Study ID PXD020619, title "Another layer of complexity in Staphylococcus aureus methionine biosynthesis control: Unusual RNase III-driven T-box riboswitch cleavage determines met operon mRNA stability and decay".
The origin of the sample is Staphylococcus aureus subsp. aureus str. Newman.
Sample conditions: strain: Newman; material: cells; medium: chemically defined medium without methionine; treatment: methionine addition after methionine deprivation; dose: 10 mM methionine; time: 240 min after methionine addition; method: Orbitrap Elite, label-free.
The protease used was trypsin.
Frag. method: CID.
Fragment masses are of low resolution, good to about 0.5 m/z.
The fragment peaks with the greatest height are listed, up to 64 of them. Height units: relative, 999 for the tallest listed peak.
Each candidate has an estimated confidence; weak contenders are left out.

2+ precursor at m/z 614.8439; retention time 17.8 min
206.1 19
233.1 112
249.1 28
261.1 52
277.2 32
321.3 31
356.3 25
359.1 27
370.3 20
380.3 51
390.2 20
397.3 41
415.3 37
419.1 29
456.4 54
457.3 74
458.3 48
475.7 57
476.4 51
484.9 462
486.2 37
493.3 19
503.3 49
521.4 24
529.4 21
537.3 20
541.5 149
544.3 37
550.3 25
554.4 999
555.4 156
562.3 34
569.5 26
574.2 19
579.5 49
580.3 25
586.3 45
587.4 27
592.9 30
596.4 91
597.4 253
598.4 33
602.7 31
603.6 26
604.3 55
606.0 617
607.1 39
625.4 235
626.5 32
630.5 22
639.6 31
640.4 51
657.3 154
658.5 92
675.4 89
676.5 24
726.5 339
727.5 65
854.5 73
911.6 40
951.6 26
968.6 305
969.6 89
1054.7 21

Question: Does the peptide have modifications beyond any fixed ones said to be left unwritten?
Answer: No.

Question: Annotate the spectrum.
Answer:
| m/z | ion |
|---|---|
| 457.3 | y4 |
| 554.4 | y5 +P |
| 625.4 | y6 +A |
| 726.5 | y7 +T |
| 854.5 | y8 +Q |
| 911.6 | y9 +G |
| 968.6 | y10 +G |
| 484.9 | y10²⁺ |
| 541.5 | y11²⁺ +I |
| 261.1 | b2 +FI |
| 503.3 | b5 +GGQ |
| 604.3 | b6 +T |
| 675.4 | b7 +A |
| 1054.7 | b11 |
| 537.3 | y5-NH3 |
| 951.6 | y10-NH3 |
| 586.3 | b6-H2O |
| 657.3 | b7-H2O |
| 233.1 | a2 |
| 606.0 | precursor-H2O²⁺ |
| 555.4 | y5 13C |
| 626.5 | y6 13C |
| 676.5 | b7 13C |
| 727.5 | y7 13C |
| 969.6 | y10 13C |

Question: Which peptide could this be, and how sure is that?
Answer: FIGGQTAPPGKR - confident, 99%

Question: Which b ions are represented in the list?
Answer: b2, b5, b6, b7 and b11.

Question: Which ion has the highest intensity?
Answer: The ion y5 accounts for m/z 554.4: the last 5 residues (PPGKR), charge 1+.